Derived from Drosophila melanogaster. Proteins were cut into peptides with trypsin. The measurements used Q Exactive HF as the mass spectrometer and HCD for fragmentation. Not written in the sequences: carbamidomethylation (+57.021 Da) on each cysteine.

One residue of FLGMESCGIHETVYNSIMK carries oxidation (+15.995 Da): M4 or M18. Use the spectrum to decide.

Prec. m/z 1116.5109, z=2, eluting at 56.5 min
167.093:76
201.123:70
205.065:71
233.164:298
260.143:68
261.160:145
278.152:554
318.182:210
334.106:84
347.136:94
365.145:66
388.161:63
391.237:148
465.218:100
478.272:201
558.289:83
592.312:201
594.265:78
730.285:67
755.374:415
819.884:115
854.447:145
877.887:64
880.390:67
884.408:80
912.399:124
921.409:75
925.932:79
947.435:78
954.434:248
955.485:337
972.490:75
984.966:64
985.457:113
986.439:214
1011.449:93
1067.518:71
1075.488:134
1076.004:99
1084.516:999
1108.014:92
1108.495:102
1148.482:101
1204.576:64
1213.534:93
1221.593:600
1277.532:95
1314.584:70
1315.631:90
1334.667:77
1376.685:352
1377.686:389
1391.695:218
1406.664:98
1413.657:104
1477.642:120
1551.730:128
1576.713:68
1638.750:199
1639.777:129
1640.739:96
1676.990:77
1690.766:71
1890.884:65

The modification sits at M4, so the peptide is FLGM[Oxidation]ESCGIHETVYNSIMK. M4 accounts for y2+ at 278.152, y9+ at 1084.516 and y10+ at 1221.593, which M18 cannot do.

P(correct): 99%
Identified fragments:
internal-TV: 201.12
internal-GM[Oxidation]: 205.07
a2+: 233.16
y2-H2O+: 260.14
b2+: 261.16
y2+: 278.15
b3+: 318.18
internal-GM[Oxidation]E: 334.11
internal-YNS-H2O: 347.14
internal-YNS: 365.15
y3+: 391.24
b4+: 465.22
y4+: 478.27
y5+: 592.31
b5+: 594.27
y6+: 755.37
y14++: 819.88
y7+: 854.45
b15++: 877.89
y15++: 884.41
b16-H2O++: 912.40
b16++: 921.41
b9-CH4SO+: 947.44
y17-CH4SO++: 954.43
y8+: 955.49
y17++: 986.44
y9-NH3+: 1067.52
y9+: 1084.52
prec-NH3++: 1108.01
b10+: 1148.48
y10-NH3+: 1204.58
b11-CH4SO+: 1213.53
y10+: 1221.59
b11+: 1277.53
b12-CH4SO+: 1314.58
y11+: 1334.67
y12+: 1391.70
b13+: 1477.64
y13+: 1551.73
b14-CH4SO+: 1576.71
y14+: 1638.75
b14+: 1640.74